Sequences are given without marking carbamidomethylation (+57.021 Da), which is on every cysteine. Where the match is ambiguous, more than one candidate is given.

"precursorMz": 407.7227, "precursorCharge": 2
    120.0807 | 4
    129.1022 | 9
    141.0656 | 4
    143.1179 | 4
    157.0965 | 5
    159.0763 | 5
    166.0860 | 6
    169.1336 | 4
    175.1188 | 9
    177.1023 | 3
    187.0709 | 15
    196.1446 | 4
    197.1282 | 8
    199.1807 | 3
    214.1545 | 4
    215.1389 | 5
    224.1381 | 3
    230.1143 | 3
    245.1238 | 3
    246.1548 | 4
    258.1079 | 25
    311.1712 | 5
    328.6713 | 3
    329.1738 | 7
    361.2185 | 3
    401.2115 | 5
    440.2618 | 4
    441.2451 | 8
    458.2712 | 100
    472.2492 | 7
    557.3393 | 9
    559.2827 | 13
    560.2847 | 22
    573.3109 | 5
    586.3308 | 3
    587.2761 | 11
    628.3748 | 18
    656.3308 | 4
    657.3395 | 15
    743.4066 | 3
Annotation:
- 159.08: a2
- 169.13: internal VP-CO
- 175.12: y1
- 187.07: b2
- 197.13: internal VP
- 230.11: a3
- 245.12: y2-NH3
- 258.11: b3
- 361.22: y3
- 440.26: y4-H2O
- 441.25: y4-NH3
- 458.27: y4
- 557.34: y5
- 628.37: y6
- 743.41: y7
Sequence: ADAVPVSR
Assignment confidence: 0.99
Alternative assignments: none
Molecular formula: C34H59N11O12; Explained intensity: 58%; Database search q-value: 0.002; Measured neutral mass: 813.431 Da; Cleavage: one end was not made by the enzyme; Stretches of unproven order: V6-S7

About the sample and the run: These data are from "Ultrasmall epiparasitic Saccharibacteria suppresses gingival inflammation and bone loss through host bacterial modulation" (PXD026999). Sample from Schaalia odontolytica. Experimental condition: material: cell wall; medium: brain heart infusion (BHI) broth; time: 24 h growth; extract: mutanolysin-released cell wall proteins. The peptides result from digestion with trypsin. Mass spectrometer: Orbitrap Fusion.